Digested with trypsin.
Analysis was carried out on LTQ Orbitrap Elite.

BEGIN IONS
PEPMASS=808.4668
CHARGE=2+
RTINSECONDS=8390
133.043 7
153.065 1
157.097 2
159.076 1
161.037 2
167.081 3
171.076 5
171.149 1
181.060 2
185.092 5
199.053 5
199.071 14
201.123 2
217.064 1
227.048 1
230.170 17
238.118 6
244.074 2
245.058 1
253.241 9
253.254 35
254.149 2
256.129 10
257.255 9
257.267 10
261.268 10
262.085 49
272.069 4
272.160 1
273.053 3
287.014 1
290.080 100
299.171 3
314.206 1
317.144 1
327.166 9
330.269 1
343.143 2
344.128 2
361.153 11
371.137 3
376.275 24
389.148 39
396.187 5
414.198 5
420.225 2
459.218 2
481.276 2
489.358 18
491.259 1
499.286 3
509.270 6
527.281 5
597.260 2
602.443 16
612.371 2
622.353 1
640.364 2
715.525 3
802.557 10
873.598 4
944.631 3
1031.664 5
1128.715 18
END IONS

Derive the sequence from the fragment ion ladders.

The precursor appears at m/z 808.4668 with charge 2+; its neutral mass is 1614.919 Da.

From a start of water plus a proton (19.018), the y ions read from the C-terminal end:
y1 376.275: +357.257 = K(+229.16)
y2 489.358: +113.083 = L/I
y3 602.443: +113.085 = L/I
y4 715.525: +113.082 = L/I
y5 802.557: +87.032 = S
y6 873.598: +71.041 = A
y7 944.631: +71.033 = A
y8 1031.664: +87.033 = S
y9 1128.715: +97.051 = P
Subtracting the last y ion from MH+: 487.21 = a gap, not read here

Beginning at a proton (1.007), read the b ions from the N-terminus:
b2 290.080: +289.073 = a gap that may be C(+57.02) + E (this step gives no order)
b3 389.148: +99.068 = V

From b 389.148, y 1128.715 and the neutral mass: 99.07 = V

These steps get as far as <289.073>VVPSAASLLLK(+229.16), leaving the gaps open. L = Leu or Ile.

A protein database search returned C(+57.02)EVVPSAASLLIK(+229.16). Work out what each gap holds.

289.073 Da is C(+57.02)E, whose residues add up to 289.073.
The whole peptide comes to 1614.922 Da, against 1614.919 measured.

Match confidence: firm
Matched peaks: 133.04 a1+, 157.10 int(PS-CO), 159.08 int(SA), 167.08 int(PS-H2O), 185.09 int(PS), 201.12 int(SL), 230.17 whole tag, 238.12 int(PSA-H2O), 254.15 int(ASL-H2O), 256.13 int(PSA), 262.09 a2+, 272.07 b2-H2O+, 272.16 int(ASL), 290.08 b2+, 314.21 int(SLL), 317.14 int(SAAS), 327.17 int(PSAA), 361.15 a3+, 371.14 b3-H2O+, 376.28 y1+, 389.15 b3+, 414.20 int(PSAAS), 489.36 y2+, 527.28 int(PSAASL), 602.44 y3+, 715.53 y4+, 802.56 y5+, 873.60 y6+, 944.63 y7+, 1031.66 y8+, 1128.72 y9+